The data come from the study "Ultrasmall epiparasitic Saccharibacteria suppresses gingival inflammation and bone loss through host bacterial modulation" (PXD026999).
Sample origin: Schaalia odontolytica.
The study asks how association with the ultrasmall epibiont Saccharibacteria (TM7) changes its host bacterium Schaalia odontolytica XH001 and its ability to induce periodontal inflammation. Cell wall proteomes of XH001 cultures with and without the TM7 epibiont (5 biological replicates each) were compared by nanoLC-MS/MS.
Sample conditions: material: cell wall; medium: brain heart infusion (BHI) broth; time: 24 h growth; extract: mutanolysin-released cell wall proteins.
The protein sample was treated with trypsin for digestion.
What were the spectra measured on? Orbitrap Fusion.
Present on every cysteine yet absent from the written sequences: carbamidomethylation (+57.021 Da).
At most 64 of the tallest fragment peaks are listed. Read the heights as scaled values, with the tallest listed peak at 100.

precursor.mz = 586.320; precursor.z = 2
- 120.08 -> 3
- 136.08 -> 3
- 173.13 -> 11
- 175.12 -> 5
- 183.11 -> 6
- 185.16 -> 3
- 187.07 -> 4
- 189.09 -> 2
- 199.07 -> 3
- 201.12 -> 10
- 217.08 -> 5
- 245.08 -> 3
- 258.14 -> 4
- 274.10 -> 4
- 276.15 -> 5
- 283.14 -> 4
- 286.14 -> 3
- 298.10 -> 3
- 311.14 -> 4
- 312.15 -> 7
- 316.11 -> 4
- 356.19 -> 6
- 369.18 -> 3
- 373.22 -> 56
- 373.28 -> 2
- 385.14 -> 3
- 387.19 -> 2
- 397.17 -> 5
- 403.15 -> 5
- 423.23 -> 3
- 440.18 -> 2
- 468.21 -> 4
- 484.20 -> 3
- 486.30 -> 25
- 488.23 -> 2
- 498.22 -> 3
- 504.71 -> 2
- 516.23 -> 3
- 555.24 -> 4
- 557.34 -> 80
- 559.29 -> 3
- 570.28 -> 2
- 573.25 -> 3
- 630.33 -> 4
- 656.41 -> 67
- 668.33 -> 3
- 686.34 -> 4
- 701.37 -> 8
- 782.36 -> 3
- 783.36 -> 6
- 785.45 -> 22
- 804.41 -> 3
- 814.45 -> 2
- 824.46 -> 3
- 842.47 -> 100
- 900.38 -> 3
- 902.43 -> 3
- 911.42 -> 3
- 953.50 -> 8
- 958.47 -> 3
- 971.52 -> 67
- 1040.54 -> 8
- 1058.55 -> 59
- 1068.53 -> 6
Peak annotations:
ion	m/z
a2	173.13
y1	175.12
b2-H2O	183.11
int EG	187.07
int SE-CO	189.09
int SE-H2O	199.07
b2	201.12
int SE	217.08
int SEG	274.10
int GEV	286.14
int EGE-H2O	298.10
b3-H2O	312.15
int EGE	316.11
y3-NH3	356.19
b4-H2O	369.18
y3	373.22
b4	387.19
int SEGE	403.15
y4	486.30
a5	488.23
b5-H2O	498.22
b5	516.23
y5	557.34
y6	656.41
b7-H2O	668.33
b7	686.34
y7	785.45
y8-H2O	824.46
y8	842.47
y9-H2O	953.50
y9	971.52
y10-H2O	1040.54
y10	1058.55
Proposed sequence: LSEGEVAIPTR [confident]
PTMs: none
Molecular formula: C50H86N14O18
Monoisotopic mass: 1170.6245 Da
Share of listed intensity explained: 84%
Observed mass: 1170.625 Da
Order taken from the database: P9-T10